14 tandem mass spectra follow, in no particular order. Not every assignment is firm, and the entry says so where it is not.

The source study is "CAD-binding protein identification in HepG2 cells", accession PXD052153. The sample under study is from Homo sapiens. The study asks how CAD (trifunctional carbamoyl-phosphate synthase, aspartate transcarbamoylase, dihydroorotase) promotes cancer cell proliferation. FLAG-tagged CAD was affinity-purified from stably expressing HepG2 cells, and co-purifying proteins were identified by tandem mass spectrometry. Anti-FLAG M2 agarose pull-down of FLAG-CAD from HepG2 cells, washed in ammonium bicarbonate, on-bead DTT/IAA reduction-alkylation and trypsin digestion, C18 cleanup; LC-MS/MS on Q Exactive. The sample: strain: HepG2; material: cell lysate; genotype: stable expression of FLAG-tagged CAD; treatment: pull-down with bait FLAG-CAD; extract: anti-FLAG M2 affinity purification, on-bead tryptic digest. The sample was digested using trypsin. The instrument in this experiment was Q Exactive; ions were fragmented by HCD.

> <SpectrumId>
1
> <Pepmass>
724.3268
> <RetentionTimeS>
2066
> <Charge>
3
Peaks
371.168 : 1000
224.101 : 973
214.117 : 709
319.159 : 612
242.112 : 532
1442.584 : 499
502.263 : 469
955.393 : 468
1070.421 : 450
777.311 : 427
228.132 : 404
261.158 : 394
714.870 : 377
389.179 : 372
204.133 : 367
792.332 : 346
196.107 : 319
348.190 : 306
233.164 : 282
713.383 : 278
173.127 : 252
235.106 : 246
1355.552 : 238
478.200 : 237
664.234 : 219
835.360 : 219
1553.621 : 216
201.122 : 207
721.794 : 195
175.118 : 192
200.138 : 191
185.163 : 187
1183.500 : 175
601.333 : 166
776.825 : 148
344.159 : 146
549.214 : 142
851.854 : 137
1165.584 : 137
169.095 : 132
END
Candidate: QYPLVTPNEERNVMEEGK, carrying a calcium ion in place of two protons (+37.947 Da) at an undetermined site (0.35); alternatively other (0.65)
Peak identities: y2+ = 204.13; b3-H2O+ = 371.17; b3+ = 389.18; b4+ = 502.26; b5+ = 601.33; y13-H2O++ = 776.83; y13-NH3++ = 777.31; y14++ = 835.36; y13-NH3+ = 1553.62

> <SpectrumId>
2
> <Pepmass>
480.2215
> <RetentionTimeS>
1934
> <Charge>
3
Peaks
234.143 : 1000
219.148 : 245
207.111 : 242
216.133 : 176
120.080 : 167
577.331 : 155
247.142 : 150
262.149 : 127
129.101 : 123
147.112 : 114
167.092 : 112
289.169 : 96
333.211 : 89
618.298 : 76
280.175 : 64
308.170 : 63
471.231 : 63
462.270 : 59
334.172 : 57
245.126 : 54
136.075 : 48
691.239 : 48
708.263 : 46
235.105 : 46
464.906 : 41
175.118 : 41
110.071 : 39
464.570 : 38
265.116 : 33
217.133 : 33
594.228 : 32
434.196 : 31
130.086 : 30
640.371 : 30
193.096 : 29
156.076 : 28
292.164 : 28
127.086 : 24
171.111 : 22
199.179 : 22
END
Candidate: (+57.02)-HIYFINC(+57.02)GDSR (0.60); alternatively H(+57.02)IYFINC(+57.02)GDSR (0.15); alternatively other (0.25)
Same sequence; the site is what is uncertain.
Peak identities, assuming the first: immonium H = 110.07; immonium F = 120.08; immonium Y = 136.08; a1+ = 167.09; y1+ = 175.12; y2-NH3+ = 245.13; y2+ = 262.15; a2+ = 280.18; b2+ = 308.17; y4+ = 434.20; b3+ = 471.23; y5+ = 594.23; b4+ = 618.30; y6-NH3+ = 691.24; y6+ = 708.26

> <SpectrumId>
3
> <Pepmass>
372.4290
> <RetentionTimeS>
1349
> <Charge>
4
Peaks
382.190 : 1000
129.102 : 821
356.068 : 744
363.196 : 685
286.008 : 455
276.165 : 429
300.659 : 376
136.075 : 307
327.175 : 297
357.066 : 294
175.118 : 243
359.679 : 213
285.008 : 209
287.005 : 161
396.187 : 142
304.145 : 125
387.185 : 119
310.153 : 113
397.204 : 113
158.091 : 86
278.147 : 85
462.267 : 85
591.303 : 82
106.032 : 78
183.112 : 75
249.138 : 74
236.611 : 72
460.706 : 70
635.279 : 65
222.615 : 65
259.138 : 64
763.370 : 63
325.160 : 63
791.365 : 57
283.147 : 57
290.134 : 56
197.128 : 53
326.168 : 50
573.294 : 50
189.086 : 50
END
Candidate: no reliable match

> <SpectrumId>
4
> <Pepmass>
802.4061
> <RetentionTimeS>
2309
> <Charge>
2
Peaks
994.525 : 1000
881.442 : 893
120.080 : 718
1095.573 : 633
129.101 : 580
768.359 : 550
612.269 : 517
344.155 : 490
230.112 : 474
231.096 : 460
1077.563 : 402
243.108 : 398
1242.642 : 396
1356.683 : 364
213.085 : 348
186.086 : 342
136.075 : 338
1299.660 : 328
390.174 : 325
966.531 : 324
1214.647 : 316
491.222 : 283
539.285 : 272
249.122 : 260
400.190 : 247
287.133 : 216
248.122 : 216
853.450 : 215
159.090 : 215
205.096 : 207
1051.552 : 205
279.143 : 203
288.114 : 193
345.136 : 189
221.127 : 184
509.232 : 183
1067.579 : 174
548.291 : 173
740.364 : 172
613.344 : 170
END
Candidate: NERPDGVLLTFGGQT (0.99)
Peak identities: immonium F = 120.08; int. GQ = 186.09; int. FG = 205.10; int. PD = 213.09; int. TF-CO = 221.13; y2-H2O+ = 230.11; y2-NH3+ = 231.10; int. GGQ = 243.11; y2+ = 248.12; int. TF = 249.12; y3-H2O+ = 287.13; y3-NH3+ = 288.11; y4-H2O+ = 344.16; y4-NH3+ = 345.14; int. FGGQ = 390.17; b3+ = 400.19; y5-H2O+ = 491.22; y5+ = 509.23; b10-H2O++ = 539.29; b10++ = 548.29; b5+ = 612.27; a7+ = 740.36; b7+ = 768.36; a8+ = 853.45; b8+ = 881.44; a9+ = 966.53; b9+ = 994.53; a10+ = 1067.58; b10-H2O+ = 1077.56; b10+ = 1095.57; a11+ = 1214.65; b11+ = 1242.64; b12+ = 1299.66; b13+ = 1356.68

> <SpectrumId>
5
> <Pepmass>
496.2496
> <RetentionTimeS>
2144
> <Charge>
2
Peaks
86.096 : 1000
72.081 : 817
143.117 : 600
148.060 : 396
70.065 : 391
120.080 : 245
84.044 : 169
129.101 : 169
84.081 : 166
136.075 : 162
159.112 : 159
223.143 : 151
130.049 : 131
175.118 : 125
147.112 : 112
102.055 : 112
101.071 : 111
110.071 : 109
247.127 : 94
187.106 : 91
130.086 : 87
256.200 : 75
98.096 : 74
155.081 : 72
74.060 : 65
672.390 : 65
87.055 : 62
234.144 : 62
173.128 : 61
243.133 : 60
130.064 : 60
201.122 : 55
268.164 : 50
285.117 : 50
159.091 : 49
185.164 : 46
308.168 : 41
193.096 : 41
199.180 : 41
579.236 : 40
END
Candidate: SGSALELSVE (0.45); alternatively other (0.55)
Peak identities: immonium V = 72.08; immonium E-H2O = 84.04; immonium L/I = 86.10; immonium E = 102.06; y1-H2O+ = 130.05; y1+ = 148.06; y2+ = 247.13; b4-H2O+ = 285.12

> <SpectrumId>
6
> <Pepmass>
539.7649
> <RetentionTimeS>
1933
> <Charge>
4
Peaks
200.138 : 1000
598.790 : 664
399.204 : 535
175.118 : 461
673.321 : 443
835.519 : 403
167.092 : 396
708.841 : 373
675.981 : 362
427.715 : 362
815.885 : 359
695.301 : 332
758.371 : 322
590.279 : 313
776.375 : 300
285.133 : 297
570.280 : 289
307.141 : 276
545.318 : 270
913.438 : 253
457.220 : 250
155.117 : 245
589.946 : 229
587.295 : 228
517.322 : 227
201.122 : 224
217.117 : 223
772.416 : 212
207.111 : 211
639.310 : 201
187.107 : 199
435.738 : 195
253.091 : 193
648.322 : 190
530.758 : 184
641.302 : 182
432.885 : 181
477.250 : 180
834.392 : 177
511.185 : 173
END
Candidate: LQFHDVAGDIFHQQC(+57.02)K(+57.02)R (0.70); alternatively other (0.30)
Peak identities: y1+ = 175.12; y6++ = 457.22; y7++ = 530.76; y8++ = 587.30; y14+++ = 589.95; y14+++ isotope = 590.28; b5+ = 641.30; y4+ = 648.32; y10++ = 673.32; y11++ = 708.84; y12++ = 758.37; y5+ = 776.38; y13++ = 815.89; y6+ = 913.44

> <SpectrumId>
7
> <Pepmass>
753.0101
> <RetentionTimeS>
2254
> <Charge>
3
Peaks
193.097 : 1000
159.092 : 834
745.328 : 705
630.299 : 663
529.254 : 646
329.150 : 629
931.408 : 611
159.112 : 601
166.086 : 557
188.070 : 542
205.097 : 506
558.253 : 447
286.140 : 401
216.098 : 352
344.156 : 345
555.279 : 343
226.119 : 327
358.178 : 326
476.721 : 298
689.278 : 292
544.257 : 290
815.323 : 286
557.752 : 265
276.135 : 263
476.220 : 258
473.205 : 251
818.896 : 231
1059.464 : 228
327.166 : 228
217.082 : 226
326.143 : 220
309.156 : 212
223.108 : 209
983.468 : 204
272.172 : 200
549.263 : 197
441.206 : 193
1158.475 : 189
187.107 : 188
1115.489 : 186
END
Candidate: (+57.02)-LDPQTLDTEQQWDTPC(+57.02)PR (0.30); alternatively other (0.70)
Peak identities: immonium W = 159.09; y2+ = 272.17; b2+ = 286.14; int. PQT-H2O = 309.16; int. PQT = 327.17; y4+ = 529.25; int. PQTLD = 555.28; y5+ = 630.30; y6+ = 745.33; y7+ = 931.41; y8+ = 1059.46

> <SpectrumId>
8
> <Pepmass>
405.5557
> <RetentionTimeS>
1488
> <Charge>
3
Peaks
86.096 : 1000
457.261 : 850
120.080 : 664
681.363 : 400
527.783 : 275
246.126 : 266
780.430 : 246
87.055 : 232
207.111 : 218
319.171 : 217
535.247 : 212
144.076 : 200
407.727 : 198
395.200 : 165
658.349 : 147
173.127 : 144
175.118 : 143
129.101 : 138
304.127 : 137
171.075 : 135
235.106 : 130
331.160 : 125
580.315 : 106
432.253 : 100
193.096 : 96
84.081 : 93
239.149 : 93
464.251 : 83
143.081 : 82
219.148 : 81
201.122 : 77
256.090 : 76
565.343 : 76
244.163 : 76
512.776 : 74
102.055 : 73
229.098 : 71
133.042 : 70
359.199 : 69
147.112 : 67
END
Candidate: LSSFVTK(+57.02)GYR (0.75); alternatively other (0.25)
Peak identities: immonium L/I = 86.10; immonium F = 120.08; a2+ = 173.13; y1+ = 175.12; b2+ = 201.12; y3+ = 395.20; y7++ = 464.25; y4+ = 580.32; y5+ = 681.36; y6+ = 780.43

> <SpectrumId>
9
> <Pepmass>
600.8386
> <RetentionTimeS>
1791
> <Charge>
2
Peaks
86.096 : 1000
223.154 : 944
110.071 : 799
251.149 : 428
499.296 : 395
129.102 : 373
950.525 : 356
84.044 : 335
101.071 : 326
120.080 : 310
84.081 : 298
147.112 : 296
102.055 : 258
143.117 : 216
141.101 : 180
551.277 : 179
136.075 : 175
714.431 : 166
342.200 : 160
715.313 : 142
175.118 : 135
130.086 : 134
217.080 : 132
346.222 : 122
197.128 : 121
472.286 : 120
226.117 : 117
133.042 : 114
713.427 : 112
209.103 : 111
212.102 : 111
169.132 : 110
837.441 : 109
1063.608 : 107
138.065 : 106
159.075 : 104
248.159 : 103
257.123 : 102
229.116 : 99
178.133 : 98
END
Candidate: HILSVQQFTK (0.99)
Peak identities: immonium Q-NH3 = 84.04; immonium K-NH3 = 84.08; immonium L/I = 86.10; immonium Q = 101.07; immonium H = 110.07; immonium F = 120.08; y1-H2O+ = 129.10; y1-NH3+ = 130.09; y1+ = 147.11; a2+ = 223.15; y2+ = 248.16; b2+ = 251.15; int. QQ = 257.12; b3-H2O+ = 346.22; y7+ = 837.44; y8+ = 950.53; y9+ = 1063.61

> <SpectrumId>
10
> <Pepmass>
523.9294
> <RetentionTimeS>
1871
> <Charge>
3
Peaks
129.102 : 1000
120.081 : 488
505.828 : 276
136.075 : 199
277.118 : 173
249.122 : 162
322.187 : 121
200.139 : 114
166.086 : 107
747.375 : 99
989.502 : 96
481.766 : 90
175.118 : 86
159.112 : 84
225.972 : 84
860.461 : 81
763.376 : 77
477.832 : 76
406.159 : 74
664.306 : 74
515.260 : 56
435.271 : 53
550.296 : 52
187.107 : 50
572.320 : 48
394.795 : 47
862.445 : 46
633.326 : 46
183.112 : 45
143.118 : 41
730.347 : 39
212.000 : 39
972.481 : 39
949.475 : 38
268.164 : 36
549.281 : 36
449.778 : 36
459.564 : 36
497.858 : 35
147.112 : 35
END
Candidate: AKFE(+57.02)ELNMDLFR (0.20); alternatively AKFEELNM(+57.02)DLFR (0.10); alternatively AKFEE(+57.02)LNMDLFR (0.05); alternatively other (0.65)
Same sequence; the site is what is uncertain.
Peak identities, assuming the first: immonium F = 120.08; y1+ = 175.12; b2-NH3+ = 183.11; b2+ = 200.14; y2+ = 322.19; y3+ = 435.27; b4-H2O+ = 515.26; y4+ = 550.30; y5-NH3+ = 664.31

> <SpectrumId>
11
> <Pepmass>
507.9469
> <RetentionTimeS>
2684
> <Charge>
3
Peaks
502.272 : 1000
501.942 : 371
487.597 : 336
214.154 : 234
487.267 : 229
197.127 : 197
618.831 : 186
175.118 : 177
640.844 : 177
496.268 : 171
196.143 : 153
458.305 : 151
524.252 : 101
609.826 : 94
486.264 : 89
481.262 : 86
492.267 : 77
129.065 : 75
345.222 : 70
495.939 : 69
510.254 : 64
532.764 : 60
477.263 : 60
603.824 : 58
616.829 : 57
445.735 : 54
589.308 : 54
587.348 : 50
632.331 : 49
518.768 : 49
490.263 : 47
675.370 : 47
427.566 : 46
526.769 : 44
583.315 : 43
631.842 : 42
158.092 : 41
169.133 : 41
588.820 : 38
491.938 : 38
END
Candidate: unidentified

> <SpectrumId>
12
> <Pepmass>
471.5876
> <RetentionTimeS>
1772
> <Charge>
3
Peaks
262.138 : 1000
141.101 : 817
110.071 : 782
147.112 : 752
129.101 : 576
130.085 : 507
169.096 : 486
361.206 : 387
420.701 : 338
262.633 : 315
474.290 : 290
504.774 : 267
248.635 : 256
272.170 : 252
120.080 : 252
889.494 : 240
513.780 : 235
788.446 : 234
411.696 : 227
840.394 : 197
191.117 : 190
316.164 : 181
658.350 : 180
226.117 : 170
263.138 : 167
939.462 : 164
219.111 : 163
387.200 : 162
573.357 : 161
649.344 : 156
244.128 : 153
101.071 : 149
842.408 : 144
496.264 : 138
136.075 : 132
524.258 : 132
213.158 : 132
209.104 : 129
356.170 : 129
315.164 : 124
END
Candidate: PAFAHTSQVLVDK (0.99)
Peak identities: immonium Q = 101.07; immonium H = 110.07; immonium F = 120.08; y1-H2O+ = 129.10; y1-NH3+ = 130.09; a2+ = 141.10; y1+ = 147.11; b2+ = 169.10; int. AF-CO = 191.12; int. AH = 209.10; int. VL = 213.16; int. AF = 219.11; y2-H2O+ = 244.13; y2+ = 262.14; b5++ = 262.63; int. SQV = 315.16; b3+ = 316.16; int. FAH = 356.17; y3+ = 361.21; b4+ = 387.20; b8-H2O++ = 411.70; b8++ = 420.70; y4+ = 474.29; a5+ = 496.26; y9-H2O++ = 504.77; y9++ = 513.78; b5+ = 524.26; y5+ = 573.36; y12-H2O++ = 649.34; y12++ = 658.35; y7+ = 788.45; b8+ = 840.39; y8+ = 889.49; b9+ = 939.46

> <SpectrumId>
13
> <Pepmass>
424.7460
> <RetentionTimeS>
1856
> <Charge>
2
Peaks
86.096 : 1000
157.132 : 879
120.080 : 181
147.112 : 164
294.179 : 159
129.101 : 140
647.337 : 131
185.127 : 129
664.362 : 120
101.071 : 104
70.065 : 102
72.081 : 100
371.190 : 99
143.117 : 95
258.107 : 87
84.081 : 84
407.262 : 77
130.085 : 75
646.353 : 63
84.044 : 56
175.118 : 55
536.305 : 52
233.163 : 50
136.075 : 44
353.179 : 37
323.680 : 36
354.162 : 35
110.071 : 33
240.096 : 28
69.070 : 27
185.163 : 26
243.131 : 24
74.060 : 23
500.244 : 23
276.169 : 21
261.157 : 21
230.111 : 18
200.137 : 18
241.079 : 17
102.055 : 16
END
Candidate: AIQELFK (0.99)
Peak identities: immonium E-H2O = 84.04; immonium K-NH3 = 84.08; immonium L/I = 86.10; immonium Q = 101.07; immonium E = 102.06; immonium F = 120.08; y1-H2O+ = 129.10; y1-NH3+ = 130.09; y1+ = 147.11; a2+ = 157.13; b2+ = 185.13; int. QE-CO = 230.11; int. LF-CO = 233.16; int. QE-H2O = 240.10; int. EL = 243.13; int. QE = 258.11; int. LF = 261.16; y2-H2O+ = 276.17; y2+ = 294.18; y5-H2O++ = 323.68; int. IQE-H2O = 353.18; int. IQE = 371.19; y3+ = 407.26; y4+ = 536.31; y5-H2O+ = 646.35; y5-NH3+ = 647.34; y5+ = 664.36

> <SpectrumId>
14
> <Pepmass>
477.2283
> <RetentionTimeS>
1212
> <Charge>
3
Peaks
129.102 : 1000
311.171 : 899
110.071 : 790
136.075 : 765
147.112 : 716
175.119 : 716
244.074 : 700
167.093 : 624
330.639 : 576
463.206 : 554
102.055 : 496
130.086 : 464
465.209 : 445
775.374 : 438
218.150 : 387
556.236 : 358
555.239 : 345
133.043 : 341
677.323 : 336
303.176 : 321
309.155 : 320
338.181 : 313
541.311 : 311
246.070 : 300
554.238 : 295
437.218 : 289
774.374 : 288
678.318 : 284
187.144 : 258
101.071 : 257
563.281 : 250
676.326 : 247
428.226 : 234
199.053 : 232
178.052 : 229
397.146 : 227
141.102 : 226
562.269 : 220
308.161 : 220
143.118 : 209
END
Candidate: KGDEC(+57.02)E(+57.02)LLGHSK (0.10); alternatively (+57.02)-KGDEC(+57.02)ELLGHSK (0.10); alternatively KGDE(+57.02)C(+57.02)ELLGHSK (0.05); alternatively KGD(+57.02)EC(+57.02)ELLGHSK (0.05); alternatively other (0.70)
Same sequence; the site is what is uncertain.
Peak identities, assuming the first: immonium E = 102.06; immonium H = 110.07; y1-H2O+ = 129.10; y1-NH3+ = 130.09; immonium C(cam) = 133.04; y1+ = 147.11; y4+ = 428.23; y5+ = 541.31